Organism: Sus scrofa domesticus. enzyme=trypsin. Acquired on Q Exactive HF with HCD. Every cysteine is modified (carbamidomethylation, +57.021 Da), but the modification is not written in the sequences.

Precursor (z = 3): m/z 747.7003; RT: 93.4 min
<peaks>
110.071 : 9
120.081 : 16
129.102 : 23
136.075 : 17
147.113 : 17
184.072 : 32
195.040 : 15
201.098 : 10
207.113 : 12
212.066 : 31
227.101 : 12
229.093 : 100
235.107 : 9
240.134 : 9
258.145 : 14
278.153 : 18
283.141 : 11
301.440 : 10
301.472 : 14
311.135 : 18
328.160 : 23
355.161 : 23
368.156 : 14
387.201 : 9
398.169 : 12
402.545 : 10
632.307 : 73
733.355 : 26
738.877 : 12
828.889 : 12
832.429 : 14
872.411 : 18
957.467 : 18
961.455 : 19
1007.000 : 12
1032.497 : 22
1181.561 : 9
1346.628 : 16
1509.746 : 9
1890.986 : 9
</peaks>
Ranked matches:
* NNVGLSFYADKAEVTPEQMK (confident)
PTMs: none | Matched intensity: 78% | Backbone bonds with an ion: 11 of 19
Identified fragments:
ion	m/z
y1	147.113
y2	278.153
y5	632.307
y6	733.355
y7	832.429
y8	961.455
y9	1032.497
y14²⁺	828.889
y15²⁺	872.411
y17²⁺	957.467
y18²⁺	1007.000
b2	229.093
b3	328.160
y1-H2O	129.102
b2-NH3	212.066
b3-NH3	311.135
b4-NH3	368.156
a2	201.098
internal-SF-CO	207.113
internal-PE	227.101
internal-SF	235.107
internal-GLS-H2O	240.134
internal-GLS	258.145
internal-PEQ	355.161
internal-SFY	398.169
F immonium	120.081
Y immonium	136.075